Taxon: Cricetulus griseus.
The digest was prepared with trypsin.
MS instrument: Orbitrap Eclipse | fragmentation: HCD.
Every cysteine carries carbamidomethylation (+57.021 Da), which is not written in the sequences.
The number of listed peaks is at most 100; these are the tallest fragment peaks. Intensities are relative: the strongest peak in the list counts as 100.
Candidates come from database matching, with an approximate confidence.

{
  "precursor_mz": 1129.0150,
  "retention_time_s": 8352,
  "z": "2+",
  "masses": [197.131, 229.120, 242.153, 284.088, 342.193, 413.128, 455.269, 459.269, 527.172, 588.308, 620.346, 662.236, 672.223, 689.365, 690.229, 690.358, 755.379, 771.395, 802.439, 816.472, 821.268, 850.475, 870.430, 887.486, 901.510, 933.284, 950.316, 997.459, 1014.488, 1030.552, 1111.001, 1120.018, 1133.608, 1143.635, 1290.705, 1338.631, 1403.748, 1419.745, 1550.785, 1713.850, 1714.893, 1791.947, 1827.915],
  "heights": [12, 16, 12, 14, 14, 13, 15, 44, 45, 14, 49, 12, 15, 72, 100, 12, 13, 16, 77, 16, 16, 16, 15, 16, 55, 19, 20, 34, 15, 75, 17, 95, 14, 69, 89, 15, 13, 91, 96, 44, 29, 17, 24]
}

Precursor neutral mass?
2256.015 Da; that is (m/z − 1.00728) times 2.

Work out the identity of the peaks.
459.269 (y4), 588.308 (y5), 802.439 (y7), 901.510 (y8), 1030.552 (y9), 1143.635 (y10), 1290.705 (y11), 1419.745 (y12), 1550.785 (y13), 1713.850 (y14), 284.088 (b3-NH3), 413.128 (b4-NH3), 527.172 (b5-NH3), 690.229 (b6-NH3), 821.268 (b7-NH3), 950.316 (b8-NH3), 1120.018 (precursor-H2O²⁺), 229.120 (int(EV))

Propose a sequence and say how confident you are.
1. QGDENYMEFLEVLTEGLNR 0.90

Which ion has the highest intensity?
m/z 690.229 = b6-NH3; the first 6 residues (QGDENY), charge 1+ after loss of ammonia.

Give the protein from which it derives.
Solute carrier family 12 member 7 isoform X3 (Slc12a7, A0A8C2M7G0), residues 1049 to 1067; number of other genes with the same peptide: 1.

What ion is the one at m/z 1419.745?
The signal at m/z 1419.745 is annotated y12: the last 12 residues (EFLEVLTEGLNR), charge 1+.

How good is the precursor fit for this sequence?
The theoretical m/z is 1129.0257, which gives an error of -9.5 ppm.